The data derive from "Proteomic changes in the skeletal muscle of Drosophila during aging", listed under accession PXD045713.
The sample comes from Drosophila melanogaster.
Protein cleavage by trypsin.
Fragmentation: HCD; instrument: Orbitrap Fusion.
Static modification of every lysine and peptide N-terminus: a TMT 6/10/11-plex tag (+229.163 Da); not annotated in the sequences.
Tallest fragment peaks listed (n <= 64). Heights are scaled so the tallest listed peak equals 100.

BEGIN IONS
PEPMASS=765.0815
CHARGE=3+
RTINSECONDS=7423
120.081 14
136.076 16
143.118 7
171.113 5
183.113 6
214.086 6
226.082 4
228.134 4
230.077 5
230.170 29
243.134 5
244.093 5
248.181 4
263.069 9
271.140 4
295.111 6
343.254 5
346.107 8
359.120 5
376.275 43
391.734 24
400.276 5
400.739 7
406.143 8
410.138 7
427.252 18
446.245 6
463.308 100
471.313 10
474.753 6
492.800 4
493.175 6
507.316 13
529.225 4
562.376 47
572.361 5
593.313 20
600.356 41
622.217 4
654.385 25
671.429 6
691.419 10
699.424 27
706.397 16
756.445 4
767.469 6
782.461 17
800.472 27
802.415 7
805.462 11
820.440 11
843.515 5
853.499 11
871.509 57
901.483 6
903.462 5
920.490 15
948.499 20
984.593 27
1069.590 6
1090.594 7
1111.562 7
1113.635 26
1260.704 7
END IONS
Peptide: SEFLNQYLGGSTIFMK [near certain, 99%]
Modified residues: only the fixed ones
Molecular formula: C100[13C]8H167N21[15N]2O29S
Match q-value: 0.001
From protein: FI17814p1 (plx, E1JJ52)
Taxon: Drosophila melanogaster
Neutral mass: 2292.223 Da
Order not shown by the fragments: S1-E2, G9-T12
Assigned peaks:
376.28 y1+
507.32 y2+
654.39 y3+
767.47 y4+
1069.59 y8+
446.25 b2+
593.31 b3+
706.40 b4+
820.44 b5+
948.50 b6+
1111.56 b7+
228.13 int LGG
120.08 immonium F
136.08 immonium Y
230.17 cleaved tag